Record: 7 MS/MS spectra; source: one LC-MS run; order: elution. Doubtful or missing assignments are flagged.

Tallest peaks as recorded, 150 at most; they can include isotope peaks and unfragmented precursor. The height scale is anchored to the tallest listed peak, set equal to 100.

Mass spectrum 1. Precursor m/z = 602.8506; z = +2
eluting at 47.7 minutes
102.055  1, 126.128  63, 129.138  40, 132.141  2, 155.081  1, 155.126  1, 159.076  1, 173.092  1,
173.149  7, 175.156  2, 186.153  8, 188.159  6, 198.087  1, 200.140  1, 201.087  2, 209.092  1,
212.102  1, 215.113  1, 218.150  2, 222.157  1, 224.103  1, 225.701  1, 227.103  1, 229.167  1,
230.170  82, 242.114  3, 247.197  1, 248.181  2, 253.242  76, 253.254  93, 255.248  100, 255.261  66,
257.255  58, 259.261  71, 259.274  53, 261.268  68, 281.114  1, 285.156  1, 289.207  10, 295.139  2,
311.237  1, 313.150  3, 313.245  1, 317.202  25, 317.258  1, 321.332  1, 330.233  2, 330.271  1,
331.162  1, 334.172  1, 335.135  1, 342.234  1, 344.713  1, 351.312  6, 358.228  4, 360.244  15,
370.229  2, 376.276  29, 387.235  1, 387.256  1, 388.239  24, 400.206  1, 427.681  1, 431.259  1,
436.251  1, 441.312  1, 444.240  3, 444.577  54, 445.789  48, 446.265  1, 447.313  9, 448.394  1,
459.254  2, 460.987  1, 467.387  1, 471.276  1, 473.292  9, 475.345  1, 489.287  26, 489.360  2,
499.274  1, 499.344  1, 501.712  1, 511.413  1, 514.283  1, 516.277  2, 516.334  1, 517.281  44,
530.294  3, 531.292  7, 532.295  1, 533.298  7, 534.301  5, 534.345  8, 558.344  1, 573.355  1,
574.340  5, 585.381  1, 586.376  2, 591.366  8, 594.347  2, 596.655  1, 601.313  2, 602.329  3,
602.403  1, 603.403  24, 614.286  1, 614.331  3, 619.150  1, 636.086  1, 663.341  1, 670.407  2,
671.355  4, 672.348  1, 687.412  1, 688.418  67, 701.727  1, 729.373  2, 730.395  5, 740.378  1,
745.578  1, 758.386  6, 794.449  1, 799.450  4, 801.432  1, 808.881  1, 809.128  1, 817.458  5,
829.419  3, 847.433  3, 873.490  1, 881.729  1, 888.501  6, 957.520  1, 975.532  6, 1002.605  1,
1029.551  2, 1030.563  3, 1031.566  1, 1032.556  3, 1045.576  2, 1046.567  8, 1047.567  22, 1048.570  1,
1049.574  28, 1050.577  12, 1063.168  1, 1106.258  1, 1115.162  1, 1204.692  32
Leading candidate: no confident match

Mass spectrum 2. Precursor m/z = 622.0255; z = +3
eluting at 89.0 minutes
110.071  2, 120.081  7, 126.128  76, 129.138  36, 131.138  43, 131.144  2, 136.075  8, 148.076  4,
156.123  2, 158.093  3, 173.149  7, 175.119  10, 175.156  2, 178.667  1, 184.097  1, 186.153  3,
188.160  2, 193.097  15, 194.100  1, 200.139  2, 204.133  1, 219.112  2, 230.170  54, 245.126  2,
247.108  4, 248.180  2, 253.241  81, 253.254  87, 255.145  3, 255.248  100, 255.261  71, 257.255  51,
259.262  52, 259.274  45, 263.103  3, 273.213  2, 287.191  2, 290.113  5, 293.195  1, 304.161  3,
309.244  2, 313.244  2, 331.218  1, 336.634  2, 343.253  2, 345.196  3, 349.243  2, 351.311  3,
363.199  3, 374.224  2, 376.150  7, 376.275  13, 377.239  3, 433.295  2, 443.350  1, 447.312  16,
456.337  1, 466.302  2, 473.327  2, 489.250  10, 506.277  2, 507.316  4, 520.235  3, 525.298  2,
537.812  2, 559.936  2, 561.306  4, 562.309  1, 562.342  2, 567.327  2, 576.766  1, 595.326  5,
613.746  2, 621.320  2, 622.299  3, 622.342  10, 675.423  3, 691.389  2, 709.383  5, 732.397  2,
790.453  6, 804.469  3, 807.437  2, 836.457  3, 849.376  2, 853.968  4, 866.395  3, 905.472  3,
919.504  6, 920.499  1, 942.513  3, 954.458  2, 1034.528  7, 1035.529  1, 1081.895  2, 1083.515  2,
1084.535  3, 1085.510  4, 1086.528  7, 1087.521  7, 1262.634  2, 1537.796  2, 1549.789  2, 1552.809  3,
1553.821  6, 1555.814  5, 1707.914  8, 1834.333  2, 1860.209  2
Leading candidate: (tmt)-GSN(deam)K(tmt)IDDIDAK(tmt), probability 90%
Ions assigned: reporter ion 126.128 | reporter ion 129.138 | reporter ion 131.138 | reporter ion 131.144 | cleaved tag 230.170 | b1 287.191 | b2 374.224 | y1 376.275 | y2 447.312 | b3 489.250 | b6++ 537.812 | y3 562.342 | b7++ 595.326 | y4 675.423 | b9++ 709.383 | y5 790.453 | y6 905.472

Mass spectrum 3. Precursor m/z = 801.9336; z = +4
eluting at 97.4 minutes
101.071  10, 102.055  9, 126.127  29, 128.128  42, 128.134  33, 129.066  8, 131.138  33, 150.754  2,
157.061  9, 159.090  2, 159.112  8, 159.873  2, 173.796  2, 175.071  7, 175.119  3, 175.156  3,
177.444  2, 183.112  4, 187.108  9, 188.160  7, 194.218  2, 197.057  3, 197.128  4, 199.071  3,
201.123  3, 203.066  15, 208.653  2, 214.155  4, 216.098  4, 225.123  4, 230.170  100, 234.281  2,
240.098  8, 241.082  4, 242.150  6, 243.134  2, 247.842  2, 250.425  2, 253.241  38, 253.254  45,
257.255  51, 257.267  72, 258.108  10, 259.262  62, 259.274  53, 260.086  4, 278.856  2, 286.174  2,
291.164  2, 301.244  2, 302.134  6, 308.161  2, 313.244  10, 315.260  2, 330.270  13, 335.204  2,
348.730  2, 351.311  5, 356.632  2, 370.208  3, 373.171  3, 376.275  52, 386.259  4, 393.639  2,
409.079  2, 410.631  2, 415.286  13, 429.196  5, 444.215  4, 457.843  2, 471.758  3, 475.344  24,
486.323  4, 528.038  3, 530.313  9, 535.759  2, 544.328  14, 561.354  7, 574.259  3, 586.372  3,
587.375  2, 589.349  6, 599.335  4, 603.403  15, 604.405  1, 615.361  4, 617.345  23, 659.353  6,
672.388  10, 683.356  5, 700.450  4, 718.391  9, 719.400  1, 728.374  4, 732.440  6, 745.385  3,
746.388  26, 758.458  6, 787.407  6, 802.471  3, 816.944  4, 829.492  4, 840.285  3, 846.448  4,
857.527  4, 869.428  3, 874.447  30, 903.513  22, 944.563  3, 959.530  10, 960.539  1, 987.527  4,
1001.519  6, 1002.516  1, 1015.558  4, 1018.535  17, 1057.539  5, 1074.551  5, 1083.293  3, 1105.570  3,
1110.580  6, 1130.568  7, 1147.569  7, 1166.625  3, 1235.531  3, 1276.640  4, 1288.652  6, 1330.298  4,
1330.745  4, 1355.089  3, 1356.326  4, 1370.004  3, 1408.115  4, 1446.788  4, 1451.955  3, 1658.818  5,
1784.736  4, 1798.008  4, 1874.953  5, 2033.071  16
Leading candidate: SDGK(tmt)EQLSVDATLK(tmt)QENGNEQVK(tmt), probability 90%
Ions assigned: Imm-Q 101.071 | Imm-E 102.055 | reporter ion 126.127 | reporter ion 128.128 | reporter ion 128.134 | reporter ion 131.138 | a2 175.071 | b2 203.066 | cleaved tag 230.170 | b3 260.086 | int ATL 286.174 | int SVD 302.134 | int SVDA 373.171 | y1 376.275 | y2 475.344 | int DGK(tmt) 530.313 | int GK(tmt)E 544.328 | y3-NH3 586.372 | y3-NH3 13C 587.375 | a4 589.349 | b4-H2O 599.335 | y3 603.403 | y3 13C 604.405 | b4 617.345 | int DGK(tmt)E 659.353 | int GK(tmt)EQ 672.388 | int TLK(tmt)Q 700.450 | a5 718.391 | a5 13C 719.400 | b5-H2O 728.374 | y4 732.440 | b5 746.388 | b13++ 787.407 | a6 846.448 | b6 874.447 | y6 903.513 | a7 959.530 | a7 13C 960.539 | b7 987.527 | b8-NH3 1057.539 | b8 1074.551 | b10 1288.652

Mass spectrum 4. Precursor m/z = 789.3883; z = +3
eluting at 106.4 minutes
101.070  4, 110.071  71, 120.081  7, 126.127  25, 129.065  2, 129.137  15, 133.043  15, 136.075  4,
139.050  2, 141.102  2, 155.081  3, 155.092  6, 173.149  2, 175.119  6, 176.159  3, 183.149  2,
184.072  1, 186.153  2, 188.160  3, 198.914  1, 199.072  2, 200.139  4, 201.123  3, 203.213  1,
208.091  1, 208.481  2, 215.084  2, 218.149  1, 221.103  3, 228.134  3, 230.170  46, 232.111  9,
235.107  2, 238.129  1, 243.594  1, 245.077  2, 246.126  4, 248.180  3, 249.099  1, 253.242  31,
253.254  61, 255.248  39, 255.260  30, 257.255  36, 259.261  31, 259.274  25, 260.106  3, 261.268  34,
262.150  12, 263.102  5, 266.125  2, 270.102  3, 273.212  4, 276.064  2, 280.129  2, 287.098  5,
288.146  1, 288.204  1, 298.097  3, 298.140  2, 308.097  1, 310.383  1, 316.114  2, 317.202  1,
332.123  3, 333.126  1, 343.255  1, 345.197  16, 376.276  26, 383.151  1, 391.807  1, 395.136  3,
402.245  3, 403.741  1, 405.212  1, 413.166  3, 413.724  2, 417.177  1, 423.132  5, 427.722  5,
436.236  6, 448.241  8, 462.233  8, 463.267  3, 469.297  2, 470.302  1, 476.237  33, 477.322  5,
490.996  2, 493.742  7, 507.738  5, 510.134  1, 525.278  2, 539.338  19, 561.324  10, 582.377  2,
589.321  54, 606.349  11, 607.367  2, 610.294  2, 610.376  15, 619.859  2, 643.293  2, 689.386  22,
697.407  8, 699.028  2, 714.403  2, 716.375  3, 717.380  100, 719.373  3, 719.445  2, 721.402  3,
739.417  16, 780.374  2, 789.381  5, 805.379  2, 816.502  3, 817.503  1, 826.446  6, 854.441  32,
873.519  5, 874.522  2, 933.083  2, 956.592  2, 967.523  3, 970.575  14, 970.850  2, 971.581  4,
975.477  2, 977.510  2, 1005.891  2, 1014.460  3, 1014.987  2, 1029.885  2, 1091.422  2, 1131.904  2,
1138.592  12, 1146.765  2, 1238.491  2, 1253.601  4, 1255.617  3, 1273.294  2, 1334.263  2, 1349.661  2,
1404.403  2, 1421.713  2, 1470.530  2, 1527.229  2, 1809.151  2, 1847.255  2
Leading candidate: (tmt)-DMLQHC(cam)VN(deam)GNIDEAYK(tmt), probability 90%
Ions assigned: Imm-Q 101.070 | Imm-H 110.071 | reporter ion 126.127 | reporter ion 129.137 | Imm-C(cam) 133.043 | Imm-Y 136.075 | int NI-CO 200.139 | int NI 228.134 | cleaved tag 230.170 | int C(cam)V-CO 232.111 | int AY 235.107 | int QH-CO 238.129 | int DE 245.077 | int C(cam)V 260.106 | int QH 266.125 | int HC(cam)-CO 270.102 | int N(deam)GN 287.098 | int HC(cam) 298.097 | int DEA 316.114 | a1 317.202 | b1 345.197 | y1 376.276 | b5++ 427.722 | a2 448.241 | b2 476.237 | b6++ 507.738 | y2 539.338 | a3 561.324 | b3 589.321 | y3 610.376 | b9++ 643.293 | a4 689.386 | b4 717.380 | y4-H2O 721.402 | y4 739.417 | a5 826.446 | b5 854.441 | y6 967.523 | b6 1014.460 | y8 1138.592

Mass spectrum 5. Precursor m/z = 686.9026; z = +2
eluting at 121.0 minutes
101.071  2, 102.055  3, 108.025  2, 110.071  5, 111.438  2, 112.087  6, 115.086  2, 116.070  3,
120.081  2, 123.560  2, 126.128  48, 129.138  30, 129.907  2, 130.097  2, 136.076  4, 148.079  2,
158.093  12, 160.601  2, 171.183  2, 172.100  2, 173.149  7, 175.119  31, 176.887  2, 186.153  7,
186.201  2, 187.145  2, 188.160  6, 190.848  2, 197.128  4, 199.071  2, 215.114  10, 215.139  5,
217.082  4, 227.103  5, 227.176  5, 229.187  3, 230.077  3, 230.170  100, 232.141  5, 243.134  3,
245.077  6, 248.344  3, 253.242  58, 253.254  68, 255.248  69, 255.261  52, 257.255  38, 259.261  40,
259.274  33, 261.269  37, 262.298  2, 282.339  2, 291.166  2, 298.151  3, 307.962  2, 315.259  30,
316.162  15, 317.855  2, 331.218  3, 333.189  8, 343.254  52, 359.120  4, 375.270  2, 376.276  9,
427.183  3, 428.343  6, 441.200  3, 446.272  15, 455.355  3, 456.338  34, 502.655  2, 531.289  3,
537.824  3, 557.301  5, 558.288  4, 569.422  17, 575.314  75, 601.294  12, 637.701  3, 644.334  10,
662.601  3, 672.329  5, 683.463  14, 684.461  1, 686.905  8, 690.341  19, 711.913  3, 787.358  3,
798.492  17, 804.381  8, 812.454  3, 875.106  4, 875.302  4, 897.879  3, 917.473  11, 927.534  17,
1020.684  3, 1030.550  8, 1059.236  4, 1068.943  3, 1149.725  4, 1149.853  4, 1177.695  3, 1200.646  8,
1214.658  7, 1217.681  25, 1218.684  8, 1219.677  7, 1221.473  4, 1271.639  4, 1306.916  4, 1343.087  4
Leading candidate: (tmt)-LILNN(deam)EITGR, probability 99%
Ions assigned: Imm-E 102.055 | Imm-R-NH3 112.087 | reporter ion 126.128 | reporter ion 129.138 | y1-NH3 158.093 | y1 175.119 | y2-NH3 215.114 | cleaved tag 230.170 | y2 232.141 | a1 315.259 | y3-NH3 316.162 | y3 333.189 | b1 343.254 | int NN(deam)E 359.120 | a2 428.343 | y4 446.272 | b2 456.338 | y5-H2O 557.301 | y5-NH3 558.288 | b3 569.422 | y5 575.314 | y6-H2O 672.329 | b4 683.463 | b4 13C 684.461 | precursor++ 686.905 | y6 690.341 | y7-NH3 787.358 | b5 798.492 | y7 804.381 | y8 917.473 | b6 927.534 | y9 1030.550

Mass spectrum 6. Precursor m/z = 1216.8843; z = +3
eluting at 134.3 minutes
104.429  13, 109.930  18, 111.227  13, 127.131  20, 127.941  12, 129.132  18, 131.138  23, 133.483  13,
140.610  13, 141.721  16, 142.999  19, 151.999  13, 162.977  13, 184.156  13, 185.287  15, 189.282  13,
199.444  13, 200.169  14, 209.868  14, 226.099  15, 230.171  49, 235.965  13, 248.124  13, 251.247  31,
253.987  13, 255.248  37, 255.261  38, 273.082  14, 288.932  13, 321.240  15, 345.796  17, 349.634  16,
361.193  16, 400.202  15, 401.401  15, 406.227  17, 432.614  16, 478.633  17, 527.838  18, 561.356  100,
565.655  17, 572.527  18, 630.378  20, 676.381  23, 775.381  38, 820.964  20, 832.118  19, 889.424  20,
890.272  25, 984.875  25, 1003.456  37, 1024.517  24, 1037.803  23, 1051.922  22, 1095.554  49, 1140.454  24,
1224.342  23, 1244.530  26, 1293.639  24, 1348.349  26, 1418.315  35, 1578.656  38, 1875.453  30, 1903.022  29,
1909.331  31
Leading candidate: (tmt)-SNTQDNNPYDAESSM(ox)QYSLYAFSNN(deam)GQK(tmt), probability 90%
Ions assigned: reporter ion 127.131 | reporter ion 129.132 | reporter ion 131.138 | cleaved tag 230.171 | y3 561.356 | y4 676.381 | b5 775.381 | b6 889.424 | b7 1003.456 | y7 1024.517 | y8 1095.554 | b12 1578.656

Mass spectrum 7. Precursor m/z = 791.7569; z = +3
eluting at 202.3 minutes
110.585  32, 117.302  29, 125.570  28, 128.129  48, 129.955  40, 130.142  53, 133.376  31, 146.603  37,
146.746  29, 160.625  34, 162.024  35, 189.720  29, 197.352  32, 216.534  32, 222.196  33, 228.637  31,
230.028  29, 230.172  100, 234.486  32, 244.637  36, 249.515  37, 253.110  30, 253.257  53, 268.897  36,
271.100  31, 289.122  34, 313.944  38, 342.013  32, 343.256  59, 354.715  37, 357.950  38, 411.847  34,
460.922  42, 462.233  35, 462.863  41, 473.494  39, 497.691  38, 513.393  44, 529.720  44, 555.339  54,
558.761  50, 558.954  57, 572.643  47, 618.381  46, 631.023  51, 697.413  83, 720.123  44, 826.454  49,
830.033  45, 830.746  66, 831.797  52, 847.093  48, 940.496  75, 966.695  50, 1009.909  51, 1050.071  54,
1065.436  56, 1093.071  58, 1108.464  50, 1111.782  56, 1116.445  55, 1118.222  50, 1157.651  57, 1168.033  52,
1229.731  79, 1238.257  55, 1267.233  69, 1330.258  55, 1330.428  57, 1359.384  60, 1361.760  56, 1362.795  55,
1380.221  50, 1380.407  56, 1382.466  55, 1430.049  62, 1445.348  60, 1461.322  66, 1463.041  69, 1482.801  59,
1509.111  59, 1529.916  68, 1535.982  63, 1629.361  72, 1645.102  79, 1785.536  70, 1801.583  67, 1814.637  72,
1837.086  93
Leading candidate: (tmt)-IPDAAENVIDMLENGGQK(tmt) via the M+1 peak, probability 55%; or anything else, probability 45%
Ions assigned: reporter ion 128.129 | reporter ion 130.142 | cleaved tag 230.172 | b1 343.256 | b3 555.339 | y4 618.381 | b5 697.413 | b6 826.454 | b7 940.496

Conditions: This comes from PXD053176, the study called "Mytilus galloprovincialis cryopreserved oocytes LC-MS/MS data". Derived from Mytilus galloprovincialis. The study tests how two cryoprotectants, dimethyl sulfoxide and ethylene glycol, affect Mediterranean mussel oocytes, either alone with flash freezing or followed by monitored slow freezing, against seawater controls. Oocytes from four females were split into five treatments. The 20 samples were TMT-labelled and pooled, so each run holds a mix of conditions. Conditions of this sample: material: oocytes; multiplexed conditions: seawater control, DMSO 1.5 M, ethylene glycol 1.5 M, each cryoprotectant with flash freezing or monitored slow freezing; fraction: 3. Proteolytic enzyme: trypsin. Measurements were performed with LTQ Orbitrap Elite as the instrument.